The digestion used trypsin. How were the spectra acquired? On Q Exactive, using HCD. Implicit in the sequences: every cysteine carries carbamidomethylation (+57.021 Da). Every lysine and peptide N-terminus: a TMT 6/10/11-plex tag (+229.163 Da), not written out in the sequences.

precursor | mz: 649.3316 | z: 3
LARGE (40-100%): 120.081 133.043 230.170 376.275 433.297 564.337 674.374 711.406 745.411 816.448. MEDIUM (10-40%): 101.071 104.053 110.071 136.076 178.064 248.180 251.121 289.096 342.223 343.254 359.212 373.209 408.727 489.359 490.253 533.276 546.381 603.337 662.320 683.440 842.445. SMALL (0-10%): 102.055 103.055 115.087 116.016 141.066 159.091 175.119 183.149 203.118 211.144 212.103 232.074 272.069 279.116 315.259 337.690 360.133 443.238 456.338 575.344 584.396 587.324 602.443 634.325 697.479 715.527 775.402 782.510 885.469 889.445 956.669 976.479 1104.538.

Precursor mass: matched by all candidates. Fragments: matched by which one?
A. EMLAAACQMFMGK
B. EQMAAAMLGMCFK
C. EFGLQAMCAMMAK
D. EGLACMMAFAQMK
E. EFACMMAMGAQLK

Option A: EMLAAACQMFMGK.

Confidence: high, 99%
Annotated peaks:
376.28 y1 +K
433.30 y2 +G
564.34 y3 +M
711.41 y4 +F
842.45 y5 +M
359.21 b1 +E
490.25 b2 +M
603.34 b3 +L
674.37 b4 +A
745.41 b5 +A
816.45 b6 +A
976.48 b7 +C
1104.54 b8 +Q
575.34 a3
232.07 int(AC)
251.12 int(MF-CO)
279.12 int(MF)
289.10 int(CQ)
360.13 int(ACQ)
101.07 Q immonium
102.06 E immonium
104.05 M immonium
120.08 F immonium
133.04 C(cam) immonium
230.17 cleaved tag